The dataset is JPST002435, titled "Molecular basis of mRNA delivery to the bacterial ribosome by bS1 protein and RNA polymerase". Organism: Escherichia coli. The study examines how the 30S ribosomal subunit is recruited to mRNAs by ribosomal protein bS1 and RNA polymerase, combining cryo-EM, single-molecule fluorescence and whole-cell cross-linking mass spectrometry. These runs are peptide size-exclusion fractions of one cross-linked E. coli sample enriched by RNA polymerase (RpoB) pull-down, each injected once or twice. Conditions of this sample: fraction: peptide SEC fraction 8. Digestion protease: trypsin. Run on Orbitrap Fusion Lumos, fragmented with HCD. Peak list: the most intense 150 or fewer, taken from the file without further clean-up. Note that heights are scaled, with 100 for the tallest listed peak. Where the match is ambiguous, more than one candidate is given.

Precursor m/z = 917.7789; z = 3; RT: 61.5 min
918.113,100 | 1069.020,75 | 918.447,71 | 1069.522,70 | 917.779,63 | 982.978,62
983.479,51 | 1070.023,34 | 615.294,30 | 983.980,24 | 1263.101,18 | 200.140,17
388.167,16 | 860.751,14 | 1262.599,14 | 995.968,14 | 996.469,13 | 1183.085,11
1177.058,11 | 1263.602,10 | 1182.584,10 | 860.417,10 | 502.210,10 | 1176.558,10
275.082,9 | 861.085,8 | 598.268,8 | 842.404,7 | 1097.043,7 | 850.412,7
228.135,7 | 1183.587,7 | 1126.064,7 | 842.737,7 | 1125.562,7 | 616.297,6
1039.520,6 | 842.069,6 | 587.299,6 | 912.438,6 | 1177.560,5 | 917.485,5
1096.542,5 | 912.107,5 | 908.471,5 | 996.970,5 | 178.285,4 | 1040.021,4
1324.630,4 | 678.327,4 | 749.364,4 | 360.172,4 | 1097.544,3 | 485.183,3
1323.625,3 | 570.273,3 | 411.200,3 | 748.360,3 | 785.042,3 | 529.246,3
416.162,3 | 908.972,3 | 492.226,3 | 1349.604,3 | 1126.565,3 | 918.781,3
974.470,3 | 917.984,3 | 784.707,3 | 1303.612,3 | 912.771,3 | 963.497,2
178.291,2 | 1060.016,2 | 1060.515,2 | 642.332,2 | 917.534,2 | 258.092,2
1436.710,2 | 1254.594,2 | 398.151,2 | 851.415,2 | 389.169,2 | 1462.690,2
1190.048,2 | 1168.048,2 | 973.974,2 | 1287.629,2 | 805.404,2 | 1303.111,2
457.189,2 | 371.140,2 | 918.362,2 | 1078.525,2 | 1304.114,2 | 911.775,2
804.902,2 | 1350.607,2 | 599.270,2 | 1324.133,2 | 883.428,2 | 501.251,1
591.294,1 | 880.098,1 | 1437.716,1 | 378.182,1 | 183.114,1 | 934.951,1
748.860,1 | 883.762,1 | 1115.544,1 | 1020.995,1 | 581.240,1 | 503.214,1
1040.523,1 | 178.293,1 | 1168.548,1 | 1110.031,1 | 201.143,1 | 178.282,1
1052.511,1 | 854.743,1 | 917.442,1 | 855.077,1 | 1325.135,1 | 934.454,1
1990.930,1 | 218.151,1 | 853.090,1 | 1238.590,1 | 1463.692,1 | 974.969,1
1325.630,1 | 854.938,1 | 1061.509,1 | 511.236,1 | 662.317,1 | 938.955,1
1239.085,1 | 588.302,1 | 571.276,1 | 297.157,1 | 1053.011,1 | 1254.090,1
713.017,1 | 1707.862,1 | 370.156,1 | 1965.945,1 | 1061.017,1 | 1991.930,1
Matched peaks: y2 = 218.151 | y3 = 378.182 | y4 = 492.226 | y5 = 591.294 | y6 = 678.327 | y7 = 749.364 | y8 = 850.412 | y9 = 963.497 | y10 = 1078.525 | y23++ = 1254.594 | b24++ = 1303.111 | y2-H2O = 200.140 | y3-H2O = 360.172 | y20-NH3++ = 1052.511 | precursor-H2O+++ = 911.775 | precursor-NH3+++ = 912.107 | precursor+++ = 917.779 | y2-H2O M+1 = 201.143 | y8 M+1 = 851.415 | precursor-NH3+++ M+1 = 912.438 | precursor-NH3+++ M+2 = 912.771 | precursor+++ M+1 = 918.113 | precursor+++ M+2 = 918.447 | precursor+++ M+3 = 918.781 | y20-NH3++ M+1 = 1053.011 | b24++ M+1 = 1303.612 | b24++ M+2 = 1304.114
Match: SRNLC[Carbamidomethyl]NIPC[Carbamidomethyl]SALLSSDITASVNC[Carbamidomethyl]AK
Conf.: very likely
Modified residues: carbamidomethylation on C5, carbamidomethylation on C9 and carbamidomethylation on C23 | Formula: C111H191N35O40S3 | Mass error: -0.0 ppm | Explained intensity: 28% | Bonds covered: 11 of 24 | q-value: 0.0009 | From protein: Lysozyme C (LYZ, P00698) | Taxon: Gallus gallus | Measured neutral mass: 2750.315 Da